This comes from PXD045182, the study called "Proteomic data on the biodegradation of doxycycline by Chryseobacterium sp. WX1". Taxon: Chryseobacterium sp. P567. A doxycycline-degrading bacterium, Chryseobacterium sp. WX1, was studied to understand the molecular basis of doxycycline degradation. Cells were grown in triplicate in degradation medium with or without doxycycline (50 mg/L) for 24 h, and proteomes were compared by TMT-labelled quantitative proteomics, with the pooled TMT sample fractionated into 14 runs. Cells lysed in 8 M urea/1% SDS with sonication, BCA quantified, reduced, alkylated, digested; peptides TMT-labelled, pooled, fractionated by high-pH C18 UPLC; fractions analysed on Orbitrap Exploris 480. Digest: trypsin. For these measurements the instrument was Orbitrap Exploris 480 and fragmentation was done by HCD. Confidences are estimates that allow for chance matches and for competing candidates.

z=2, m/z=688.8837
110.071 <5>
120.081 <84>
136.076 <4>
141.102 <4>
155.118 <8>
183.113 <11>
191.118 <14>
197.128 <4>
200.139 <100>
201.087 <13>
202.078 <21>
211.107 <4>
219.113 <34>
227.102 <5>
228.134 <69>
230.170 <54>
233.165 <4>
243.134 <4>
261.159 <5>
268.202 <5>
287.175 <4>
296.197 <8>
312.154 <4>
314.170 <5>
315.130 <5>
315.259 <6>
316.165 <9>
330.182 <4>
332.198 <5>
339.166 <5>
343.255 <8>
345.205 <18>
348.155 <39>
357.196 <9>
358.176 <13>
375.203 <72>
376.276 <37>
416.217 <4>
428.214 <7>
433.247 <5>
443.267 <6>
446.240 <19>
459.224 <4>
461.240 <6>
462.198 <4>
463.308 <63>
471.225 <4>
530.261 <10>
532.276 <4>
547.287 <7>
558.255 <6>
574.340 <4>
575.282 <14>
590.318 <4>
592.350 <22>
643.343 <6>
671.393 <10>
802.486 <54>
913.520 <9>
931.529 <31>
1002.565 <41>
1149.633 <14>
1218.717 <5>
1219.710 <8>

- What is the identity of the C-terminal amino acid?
  K, lysine.

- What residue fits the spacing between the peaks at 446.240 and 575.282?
  It works out to 129.042, which fits glutamate (E) (residue mass 129.043).

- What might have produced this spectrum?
  NLFAELPESK(tmt) (very high)

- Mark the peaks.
  F immonium 120.081
int(FA-CO) 191.118
a2 200.139
int(AE) 201.087
b2-NH3 211.107
int(FA) 219.113
int(PE) 227.102
b2 228.134
whole tag 230.170
int(LF-CO) 233.165
int(EL) 243.134
int(LF) 261.159
int(AEL) 314.170
int(LFA) 332.198
int(FAE) 348.155
b3-H2O 357.196
b3-NH3 358.176
b3 375.203
y1 376.276
b4 446.240
int(LFAE) 461.240
y2 463.308
a5 547.287
b5-NH3 558.255
y3-H2O 574.340
b5 575.282
y3 592.350
y4-H2O 671.393
y5 802.486
y6-H2O 913.520
y6 931.529
y7 1002.565
y8 1149.633